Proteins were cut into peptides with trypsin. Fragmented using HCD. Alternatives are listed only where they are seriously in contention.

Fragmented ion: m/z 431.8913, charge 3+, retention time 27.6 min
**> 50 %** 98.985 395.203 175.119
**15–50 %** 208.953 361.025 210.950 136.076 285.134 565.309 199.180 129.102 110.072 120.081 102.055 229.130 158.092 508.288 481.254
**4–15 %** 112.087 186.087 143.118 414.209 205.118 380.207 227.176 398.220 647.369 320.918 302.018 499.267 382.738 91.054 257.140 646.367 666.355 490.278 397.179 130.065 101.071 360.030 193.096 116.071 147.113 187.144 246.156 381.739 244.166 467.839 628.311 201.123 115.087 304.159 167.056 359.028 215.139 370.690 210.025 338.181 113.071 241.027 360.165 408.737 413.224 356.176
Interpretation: HFITETGIGYR [99%]
PTMs: none
Monoisotopic mass: 1292.6513 Da
Backbone bonds with an ion: 9 of 10
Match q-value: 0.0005
Matched peaks: 102.06 E immonium, 110.07 H immonium, 112.09 R-NH3 immonium, 120.08 F immonium, 136.08 Y immonium, 158.09 y(1)-NH3, 175.12 y(1), 257.14 a(2), 285.13 b(2), 338.18 y(2), 356.18 b(6)-H2O++, 380.21 b(3)-H2O, 395.20 y(3), 398.22 b(3), 481.25 b(4)-H2O, 490.28 y(4)-H2O, 499.27 b(4), 508.29 y(4), 565.31 y(5), 628.31 b(5), 666.36 y(6)